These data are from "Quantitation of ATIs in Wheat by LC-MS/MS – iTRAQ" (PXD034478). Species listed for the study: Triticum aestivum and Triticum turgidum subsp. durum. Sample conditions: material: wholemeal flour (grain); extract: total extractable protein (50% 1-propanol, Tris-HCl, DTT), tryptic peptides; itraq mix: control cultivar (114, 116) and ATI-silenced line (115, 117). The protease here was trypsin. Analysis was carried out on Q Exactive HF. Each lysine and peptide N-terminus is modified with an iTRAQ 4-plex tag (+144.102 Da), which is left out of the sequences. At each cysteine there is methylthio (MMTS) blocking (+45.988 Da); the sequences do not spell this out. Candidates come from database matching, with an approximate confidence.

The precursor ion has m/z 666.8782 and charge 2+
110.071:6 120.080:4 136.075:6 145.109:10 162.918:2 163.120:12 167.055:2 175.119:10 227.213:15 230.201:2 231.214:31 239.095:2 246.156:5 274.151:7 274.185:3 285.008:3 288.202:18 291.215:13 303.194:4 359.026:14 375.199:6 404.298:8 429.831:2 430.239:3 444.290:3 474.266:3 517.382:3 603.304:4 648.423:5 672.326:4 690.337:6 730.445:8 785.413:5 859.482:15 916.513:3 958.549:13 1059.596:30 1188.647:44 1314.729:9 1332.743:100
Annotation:
mz,ion
175.119,y1 +R
288.202,y2 +L
730.445,y6
859.482,y7 +E
958.549,y8 +V
1059.596,y9 +T
274.151,b1 +E
375.199,b2 +T
474.266,b3 +V
603.304,b4 +E
690.337,b5 +S
916.513,b7 +LL
672.326,b5-H2O
785.413,b6-H2O
246.156,a1
1332.743,parent
145.109,tag ion
Leading candidate: ETVESLLELR [high]
Modified residues: only the fixed ones
Elemental formula: C55[13C]3H101N14[15N]O20
Calculated mass: 1331.7418 Da
Precursor mass error: +0.0 ppm
Bond coverage: 8 of 9
Residues the ladder does not order: none